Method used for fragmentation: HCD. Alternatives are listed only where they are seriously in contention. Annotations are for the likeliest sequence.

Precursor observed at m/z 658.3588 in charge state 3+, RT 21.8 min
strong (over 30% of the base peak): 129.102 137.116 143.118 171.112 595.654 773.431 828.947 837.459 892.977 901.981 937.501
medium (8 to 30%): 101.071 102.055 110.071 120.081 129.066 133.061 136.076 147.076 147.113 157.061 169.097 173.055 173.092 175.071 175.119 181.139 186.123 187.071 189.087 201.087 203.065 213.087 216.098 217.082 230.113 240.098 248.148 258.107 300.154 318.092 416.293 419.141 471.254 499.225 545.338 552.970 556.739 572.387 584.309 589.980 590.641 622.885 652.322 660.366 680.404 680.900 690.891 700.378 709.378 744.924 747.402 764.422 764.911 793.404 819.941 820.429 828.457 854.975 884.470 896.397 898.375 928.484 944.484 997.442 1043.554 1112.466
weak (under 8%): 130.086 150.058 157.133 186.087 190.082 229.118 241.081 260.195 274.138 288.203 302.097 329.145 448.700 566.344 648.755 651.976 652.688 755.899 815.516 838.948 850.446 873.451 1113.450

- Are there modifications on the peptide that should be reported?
  No, none.

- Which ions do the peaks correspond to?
  101.071 (immonium Q); 102.055 (immonium E); 129.102 (y1-H2O); 130.086 (y1-NH3); 143.118 (a2); 147.113 (y1); 171.112 (b2); 173.092 (int(AE-CO)); 186.087 (int(QG)); 187.071 (int(GE)); 189.087 (int(TS)); 201.087 (int(AE)); 229.118 (int(DI)); 230.113 (int(EQ-CO)); 240.098 (int(EQ-H2O)); 258.107 (int(EQ)); 260.195 (y2); 300.154 (b3); 302.097 (int(GED)); 329.145 (int(AEQ)); 566.344 (y10 2+); 572.387 (y5); 622.885 (y11 2+); 652.688 (prec-NH3 3+); 680.404 (y12 2+); 680.900 (y12 2+ 13C); 744.924 (y13 2+); 764.422 (y14-H2O 2+); 764.911 (y14-NH3 2+); 773.431 (y14 2+); 815.516 (y7); 828.457 (y15-H2O 2+); 828.947 (y15-NH3 2+); 837.459 (y15 2+); 892.977 (y16-H2O 2+); 901.981 (y16 2+); 928.484 (y17-H2O 2+); 937.501 (y17 2+)

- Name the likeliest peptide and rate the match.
  VAEQGEDITSKKDRGVLK
Chance of being right: 0.99

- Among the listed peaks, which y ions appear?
  y1, y2, y5, y7, y10, y11, y12, y13, y14, y15, y16 and y17.